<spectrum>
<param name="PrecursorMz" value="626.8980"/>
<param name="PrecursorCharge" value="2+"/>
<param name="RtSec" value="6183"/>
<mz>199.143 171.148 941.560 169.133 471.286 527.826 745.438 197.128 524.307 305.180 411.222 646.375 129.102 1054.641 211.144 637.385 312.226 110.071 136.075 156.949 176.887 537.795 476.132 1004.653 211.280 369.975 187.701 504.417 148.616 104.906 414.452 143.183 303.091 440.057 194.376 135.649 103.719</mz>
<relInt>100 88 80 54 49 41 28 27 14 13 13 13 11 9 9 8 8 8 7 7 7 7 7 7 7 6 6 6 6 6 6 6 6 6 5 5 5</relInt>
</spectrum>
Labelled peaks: y3 = 305.180, y6 = 646.375, y7 = 745.438, y9 = 941.560, y9++ = 471.286, y10 = 1054.641, y10++ = 527.826, b2 = 199.143, b3 = 312.226, y1-H2O = 129.102, a2 = 171.148, internal PV-CO = 169.133, internal PV = 197.128, internal LP = 211.144, internal PVVD = 411.222, internal PVVDL = 524.307, internal PVVDLI = 637.385
Proposed sequence: VVLPVVDLISAK (0.90)
Mods: none
Chemical formula: C59H105N13O16
Monoisotopic mass: 1251.7802 Da
Residues the ladder does not order: P4-V5, D7-I9, S10-K12

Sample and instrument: Sample species: Brugia malayi. Conditions of this sample: material: whole worms; time: adult female; treatment: PNGase F deglycosylation in 18O water; extract: total tryptic peptides (no enrichment). Proteolysis: trypsin. Peptides were fragmented with HCD and the spectra were recorded on Q Exactive.